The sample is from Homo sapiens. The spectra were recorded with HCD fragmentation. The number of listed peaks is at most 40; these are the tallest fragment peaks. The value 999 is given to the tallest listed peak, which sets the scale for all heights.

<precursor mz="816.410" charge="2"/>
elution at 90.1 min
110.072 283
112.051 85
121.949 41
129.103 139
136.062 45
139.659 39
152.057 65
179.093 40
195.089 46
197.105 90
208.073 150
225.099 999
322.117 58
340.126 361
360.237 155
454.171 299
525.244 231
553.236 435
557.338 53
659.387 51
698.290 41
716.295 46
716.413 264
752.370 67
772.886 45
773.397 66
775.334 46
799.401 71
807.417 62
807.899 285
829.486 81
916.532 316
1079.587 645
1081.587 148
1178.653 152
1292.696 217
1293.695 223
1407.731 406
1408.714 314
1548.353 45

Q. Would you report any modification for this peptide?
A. No.

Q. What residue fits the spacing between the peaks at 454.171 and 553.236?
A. It works out to 99.065, which fits valine (V) (residue mass 99.068).

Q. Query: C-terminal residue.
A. Lysine, symbol K.

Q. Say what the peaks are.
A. 225.099 [b2], 1079.587 [y10], 553.236 [b5], 1407.731 [y13], 340.126 [b3], 916.532 [y9], 454.171 [b4], 807.899 [parent-NH3^2], 110.072 [immonium H], 716.413 [y7], 525.244 [a5], 1293.695 [y12 isotope], 1292.696 [y12], 360.237 [y3], 1178.653 [y11], 129.103 [y1-H2O], 197.105 [a2], 829.486 [y8], 807.417 [parent-H2O^2], 322.117 [b3-H2O], 659.387 [y6], 716.295 [b6], 772.886 [y14^2], 698.290 [b6-H2O]

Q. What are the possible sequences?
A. SHDNVYSLGGLEGRK (firm, 99%)

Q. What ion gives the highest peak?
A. The peak at m/z 225.099 belongs to b2, i.e. the first 2 residues (SH), charge 1+.